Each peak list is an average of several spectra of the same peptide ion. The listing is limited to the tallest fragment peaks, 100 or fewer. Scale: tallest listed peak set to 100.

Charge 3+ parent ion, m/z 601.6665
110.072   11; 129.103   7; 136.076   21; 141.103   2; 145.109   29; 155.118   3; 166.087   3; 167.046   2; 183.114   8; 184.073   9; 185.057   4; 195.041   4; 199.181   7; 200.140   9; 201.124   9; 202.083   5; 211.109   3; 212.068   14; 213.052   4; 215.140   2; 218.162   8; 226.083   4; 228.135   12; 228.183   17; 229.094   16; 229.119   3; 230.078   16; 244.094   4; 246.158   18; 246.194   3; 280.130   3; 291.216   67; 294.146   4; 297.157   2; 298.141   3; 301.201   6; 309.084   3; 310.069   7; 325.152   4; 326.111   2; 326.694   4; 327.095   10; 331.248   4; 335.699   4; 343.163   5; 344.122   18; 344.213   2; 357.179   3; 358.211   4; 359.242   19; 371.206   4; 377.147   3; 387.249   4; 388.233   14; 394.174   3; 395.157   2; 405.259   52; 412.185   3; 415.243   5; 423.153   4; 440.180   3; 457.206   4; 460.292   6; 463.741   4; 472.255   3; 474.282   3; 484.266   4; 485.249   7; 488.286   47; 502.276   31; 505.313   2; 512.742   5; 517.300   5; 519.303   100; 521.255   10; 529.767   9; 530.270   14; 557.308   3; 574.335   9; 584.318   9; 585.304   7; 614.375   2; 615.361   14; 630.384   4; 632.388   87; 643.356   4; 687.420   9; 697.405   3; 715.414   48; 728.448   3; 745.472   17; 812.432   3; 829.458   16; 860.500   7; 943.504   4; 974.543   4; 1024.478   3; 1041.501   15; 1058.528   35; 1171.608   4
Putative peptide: (itraq4)-TLENINNDIINNK(itraq4) (firm)
Calculated mass: 1801.9778 Da
Backbone bonds with an ion: 11 of 12
Order not shown by the fragments: N4-I5
Annotated peaks: y3 519.303, y4 632.388, y1 291.216, y2 405.259, b5 715.414, b3 488.286, b8 1058.528, y3-NH3 502.276, tag ion 145.109, b2 359.242, b1 246.158, internal NND 344.122, y5 745.472, internal NN 229.094, b6 829.458, internal ND 230.078, b8-NH3 1041.501, y2-NH3 388.233, y4-NH3 615.361, internal NI 228.135, internal DI-CO 201.124, a5 687.420, internal NI-CO 200.140, b4-H2O 584.318, a1 218.162, b4-NH3 585.304, y6 860.500, a3 460.292, internal NDI 343.163, internal ND-CO 202.083, internal EN 244.094, y2-H2O 387.249, y7 974.543, b9 1171.608, internal EN-H2O 226.083, internal INND 457.206, b7 943.504, a2 331.248, internal DI 229.119, b5-H2O 697.405, y5-NH3 728.448, b6-NH3 812.432, internal LEN 357.179, y4-H2O 614.375

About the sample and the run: Species of origin: Plasmodium falciparum. The method of fragmentation was HCD.